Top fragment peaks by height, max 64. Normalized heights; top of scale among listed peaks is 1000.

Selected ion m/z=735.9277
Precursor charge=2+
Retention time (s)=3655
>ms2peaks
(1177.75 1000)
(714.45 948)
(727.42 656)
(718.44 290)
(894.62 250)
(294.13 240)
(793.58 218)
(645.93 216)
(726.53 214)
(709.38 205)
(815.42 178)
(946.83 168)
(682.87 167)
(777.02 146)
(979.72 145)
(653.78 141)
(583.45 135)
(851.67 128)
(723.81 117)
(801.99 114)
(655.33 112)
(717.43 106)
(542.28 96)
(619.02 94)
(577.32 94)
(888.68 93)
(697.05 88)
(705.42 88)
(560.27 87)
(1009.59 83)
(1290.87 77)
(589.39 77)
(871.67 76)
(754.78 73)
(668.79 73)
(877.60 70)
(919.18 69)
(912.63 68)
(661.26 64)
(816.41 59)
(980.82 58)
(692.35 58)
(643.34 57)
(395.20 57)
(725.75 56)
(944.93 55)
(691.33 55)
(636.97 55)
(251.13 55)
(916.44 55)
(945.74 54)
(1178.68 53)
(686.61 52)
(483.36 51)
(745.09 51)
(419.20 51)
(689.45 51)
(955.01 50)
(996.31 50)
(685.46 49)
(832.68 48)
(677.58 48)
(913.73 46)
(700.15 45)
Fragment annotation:
294.13  b2
560.27  b5-NH3
577.32  b5
583.45  y5
589.39  y11++
636.97  y12-H2O++
645.93  y12++
793.58  y7
877.60  y8-NH3
894.62  y8
1009.59  y9
1177.75  y11
1178.68  y11 M+1
1290.87  y12
Leading candidate: (+43.01)-HLPADTPIPVLVR
Chance of being right: 85%
Chemical formula: C67H111N19O18
Calculated mass: 1469.8354 Da
Share of listed intensity explained: 31%
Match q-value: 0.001
Neutral mass: 1469.841 Da
Order not shown by the fragments: P3-A4, P7-I8, P9-R13

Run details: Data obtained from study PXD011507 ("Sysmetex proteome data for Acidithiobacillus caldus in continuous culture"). The biological material was derived from Acidithiobacillus caldus. Acetone-precipitated proteins dissolved in urea/thiourea, reduced with DTT, alkylated with iodoacetamide, digested with LysC then trypsin, desalted on STAGE tips; nano-LC with a 180 min gradient, Orbitrap MS/MS, positive mode, data-dependent acquisition. Digestion of the proteins employed trypsin. Fragmentation: CID; instrument: LTQ Orbitrap Elite. Expect fragment mass errors of up to 0.5 m/z.